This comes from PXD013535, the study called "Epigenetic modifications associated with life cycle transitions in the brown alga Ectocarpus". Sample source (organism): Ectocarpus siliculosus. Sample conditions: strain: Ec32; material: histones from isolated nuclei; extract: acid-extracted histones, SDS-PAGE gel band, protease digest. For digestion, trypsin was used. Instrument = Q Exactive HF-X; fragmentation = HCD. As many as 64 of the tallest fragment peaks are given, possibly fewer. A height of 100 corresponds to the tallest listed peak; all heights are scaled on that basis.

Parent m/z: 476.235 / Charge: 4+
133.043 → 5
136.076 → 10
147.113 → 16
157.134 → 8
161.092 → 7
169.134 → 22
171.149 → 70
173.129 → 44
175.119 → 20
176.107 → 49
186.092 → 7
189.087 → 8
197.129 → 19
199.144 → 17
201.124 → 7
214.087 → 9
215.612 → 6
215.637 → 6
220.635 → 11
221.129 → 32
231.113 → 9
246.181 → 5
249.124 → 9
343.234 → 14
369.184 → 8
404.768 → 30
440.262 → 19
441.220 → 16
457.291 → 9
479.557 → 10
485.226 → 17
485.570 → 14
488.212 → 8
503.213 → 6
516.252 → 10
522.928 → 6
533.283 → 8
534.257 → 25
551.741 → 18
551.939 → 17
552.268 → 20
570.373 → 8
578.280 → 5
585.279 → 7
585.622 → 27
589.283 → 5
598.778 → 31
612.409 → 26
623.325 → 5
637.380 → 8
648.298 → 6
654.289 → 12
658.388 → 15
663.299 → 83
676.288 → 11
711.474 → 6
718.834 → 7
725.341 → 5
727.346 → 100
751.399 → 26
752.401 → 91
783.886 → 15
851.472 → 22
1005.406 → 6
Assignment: FTSIKEEADRFSAAC(+71.04)R (favoured)
Fragment matches: 175.119 [y1], 221.129 [a2], 231.113 [b2-18], 249.124 [b2], 441.220 [y7^2], 522.928 [y13^3], 534.257 [y9^2], 551.939 [y14^3], 585.622 [y15^3], 598.778 [y10^2], 654.289 [y11-18^2], 663.299 [y11^2], 718.834 [y12-17^2], 725.341 [y6], 727.346 [y12^2], 783.886 [y13^2]